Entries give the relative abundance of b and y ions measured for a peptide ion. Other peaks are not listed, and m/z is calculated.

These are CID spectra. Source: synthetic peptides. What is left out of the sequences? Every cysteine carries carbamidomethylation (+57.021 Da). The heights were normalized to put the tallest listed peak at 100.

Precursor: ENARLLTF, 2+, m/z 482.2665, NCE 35
166.086 33 y1
244.093 23 b2
267.134 84 y2
315.130 6 b3
349.203 2 b6^2
380.218 5 y3
399.727 47 b7^2
471.231 10 b4
493.302 3 y4
584.315 10 b5
649.403 11 y5
697.399 100 b6
720.440 64 y6
798.447 52 b7

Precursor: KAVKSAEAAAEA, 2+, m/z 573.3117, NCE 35
200.139 1 b2
219.098 4 y2
290.135 5 y3
299.208 10 b3
361.172 3 y4
393.229 2 b8^2
427.303 10 b4
428.748 13 b9^2
432.209 4 y5
464.267 30 b10^2
473.746 5 y10^2
509.264 2 y11^2
514.335 17 b5
528.788 100 b11^2
561.251 4 y6
585.372 4 b6
632.289 1 y7
714.414 16 b7
719.321 2 y8
785.452 17 b8
847.416 4 y9
856.489 32 b9
927.526 50 b10
946.484 6 y10
1017.521 14 y11

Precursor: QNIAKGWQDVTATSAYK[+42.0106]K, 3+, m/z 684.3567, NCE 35
243.109 4 b2
276.163 5 y4^2
278.166 1 b5^2
317.218 11 y2
356.193 9 b3
370.203 4 y6^2
399.716 3 b7^2
405.721 4 y7^2
427.230 8 b4
456.245 12 y8^2
463.746 5 b8^2
480.282 32 y3
505.779 5 y9^2
521.259 18 b9^2
551.319 39 y4
555.325 10 b5
563.293 13 y10^2
570.793 29 b10^2
612.346 37 b6
621.317 28 b11^2
627.322 12 y11^2
638.351 56 y5
656.836 35 b12^2
707.360 15 b13^2
720.362 2 y12^2
739.398 79 y6
748.873 5 y13^2
750.876 12 b14^2
786.394 12 b15^2
798.426 5 b7
810.436 54 y7
812.920 8 y14^2
848.439 29 y15^2
867.926 10 b16^2
904.981 28 y16^2
911.483 100 y8
926.484 7 b8
952.979 33 b17^2
962.002 6 y17^2
1010.552 11 y9
1041.511 6 b9
1125.579 14 y10
1140.580 8 b10
1253.637 1 y11

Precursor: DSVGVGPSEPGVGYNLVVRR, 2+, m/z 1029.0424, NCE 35
615.359 18 y11^2
771.923 3 y14^2
800.434 3 y15^2
849.968 2 y16^2
878.479 2 y17^2
928.013 1 y18^2
971.529 100 y19^2
976.569 1 y8
1229.711 10 y11
1882.966 2 b19

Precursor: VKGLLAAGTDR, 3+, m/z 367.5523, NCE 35
143.100 2 b3^2
175.119 4 y1
224.611 11 y4^2
228.171 4 b2
256.184 4 b5^2
260.130 47 y5^2
290.146 6 y2
291.702 36 b6^2
295.648 19 y6^2
327.221 100 b7^2
352.190 8 y7^2
355.732 32 b8^2
391.194 15 y3
406.255 4 b9^2
437.243 4 y9^2
448.215 81 y4
463.769 4 b10^2
501.291 21 y10^2
511.360 19 b5
519.252 21 y5
582.397 45 b6
590.289 4 y6
653.434 8 b7